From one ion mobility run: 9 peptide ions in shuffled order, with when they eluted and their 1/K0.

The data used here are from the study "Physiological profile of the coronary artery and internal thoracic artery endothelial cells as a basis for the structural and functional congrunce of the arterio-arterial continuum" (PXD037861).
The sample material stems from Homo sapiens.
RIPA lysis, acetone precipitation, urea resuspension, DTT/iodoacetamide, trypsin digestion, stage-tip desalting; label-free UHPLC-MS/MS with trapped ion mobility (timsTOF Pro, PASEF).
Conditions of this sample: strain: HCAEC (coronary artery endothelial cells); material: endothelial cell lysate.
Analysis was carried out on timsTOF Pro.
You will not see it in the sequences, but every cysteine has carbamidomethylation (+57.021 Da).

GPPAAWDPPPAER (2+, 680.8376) RT 17.5 min; 1/K0 = 0.966
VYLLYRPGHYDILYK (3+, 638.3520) RT 27.3 min; 1/K0 = 0.871
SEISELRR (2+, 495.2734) RT 10.0 min; 1/K0 = 0.858
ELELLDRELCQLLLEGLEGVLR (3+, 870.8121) RT 47.4 min; 1/K0 = 1.114
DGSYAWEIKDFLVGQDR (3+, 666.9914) RT 36.9 min; 1/K0 = 0.927
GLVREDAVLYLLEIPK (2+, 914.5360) RT 40.1 min; 1/K0 = 1.207
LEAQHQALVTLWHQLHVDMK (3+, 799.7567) RT 32.6 min; 1/K0 = 1.057
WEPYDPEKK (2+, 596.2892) RT 13.8 min; 1/K0 = 0.927
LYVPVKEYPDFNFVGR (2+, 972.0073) RT 31.9 min; 1/K0 = 1.178